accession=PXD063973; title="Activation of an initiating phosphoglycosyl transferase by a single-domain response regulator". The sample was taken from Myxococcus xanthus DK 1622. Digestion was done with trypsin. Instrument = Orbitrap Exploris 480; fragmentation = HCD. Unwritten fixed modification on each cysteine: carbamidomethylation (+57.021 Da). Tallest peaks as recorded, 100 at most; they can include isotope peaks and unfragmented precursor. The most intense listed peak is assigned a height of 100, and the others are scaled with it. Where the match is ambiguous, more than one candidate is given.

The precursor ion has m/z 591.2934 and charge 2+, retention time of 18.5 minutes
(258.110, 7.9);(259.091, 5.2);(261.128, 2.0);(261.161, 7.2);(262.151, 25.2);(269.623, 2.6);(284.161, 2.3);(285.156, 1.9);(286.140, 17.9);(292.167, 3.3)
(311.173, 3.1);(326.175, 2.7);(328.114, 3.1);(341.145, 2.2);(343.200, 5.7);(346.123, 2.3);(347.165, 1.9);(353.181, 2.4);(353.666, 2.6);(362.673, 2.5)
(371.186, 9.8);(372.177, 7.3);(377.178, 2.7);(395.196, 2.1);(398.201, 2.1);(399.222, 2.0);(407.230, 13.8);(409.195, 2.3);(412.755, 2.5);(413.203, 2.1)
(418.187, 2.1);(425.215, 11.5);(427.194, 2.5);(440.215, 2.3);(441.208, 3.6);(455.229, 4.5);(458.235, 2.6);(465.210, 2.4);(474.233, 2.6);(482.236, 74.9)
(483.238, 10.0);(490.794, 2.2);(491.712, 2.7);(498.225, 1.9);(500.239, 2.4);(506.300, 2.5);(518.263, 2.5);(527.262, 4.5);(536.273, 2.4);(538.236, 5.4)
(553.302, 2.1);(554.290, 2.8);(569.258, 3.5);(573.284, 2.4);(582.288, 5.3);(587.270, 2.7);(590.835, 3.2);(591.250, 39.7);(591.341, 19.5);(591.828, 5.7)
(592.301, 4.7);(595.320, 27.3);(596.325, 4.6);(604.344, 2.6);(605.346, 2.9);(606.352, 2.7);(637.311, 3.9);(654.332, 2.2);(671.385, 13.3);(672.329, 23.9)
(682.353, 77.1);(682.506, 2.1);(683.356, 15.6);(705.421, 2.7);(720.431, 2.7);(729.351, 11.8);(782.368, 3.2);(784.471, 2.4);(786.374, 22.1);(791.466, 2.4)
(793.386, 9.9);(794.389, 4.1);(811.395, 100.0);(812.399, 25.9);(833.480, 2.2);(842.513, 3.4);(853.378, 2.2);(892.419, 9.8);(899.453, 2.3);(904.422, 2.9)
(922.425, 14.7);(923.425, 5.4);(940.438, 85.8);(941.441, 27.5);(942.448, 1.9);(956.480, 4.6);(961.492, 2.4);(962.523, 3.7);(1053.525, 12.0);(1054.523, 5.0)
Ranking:
1) GALEESIGYSR - 0.99
Modifications: none; Calculated monoisotopic mass: 1180.5724 Da; Mass error: -0.1 ppm; Matched intensity: 62%
Fragment assignments:
- 259.091: internal EE
- 262.151: y2
- 328.114: internal EES-H2O
- 346.123: internal EES
- 353.181: b4-H2O
- 372.177: internal LEE
- 425.215: y3
- 465.210: y4-NH3
- 482.236: y4
- 483.238: y4 isotope
- 500.239: b5
- 518.263: y9-H2O++
- 527.262: y9++
- 569.258: b6-H2O
- 582.288: precursor-H2O++
- 587.270: b6
- 595.320: y5
- 596.325: y5 isotope
- 682.353: y6
- 683.356: y6 isotope
- 793.386: y7-H2O
- 794.389: y7-H2O isotope
- 811.395: y7
- 812.399: y7 isotope
- 922.425: y8-H2O
- 923.425: y8-H2O isotope
- 940.438: y8
- 941.441: y8 isotope
- 942.448: y8 2nd isotope
- 1053.525: y9
- 1054.523: y9 isotope
Further peaks fit a co-eluting peptide: RHDEVSEEATLVPYK (3+), giving y3 407.230, b3 409.195, y4 506.300, b4 538.236, y6 720.431, y7 791.466, b7 853.378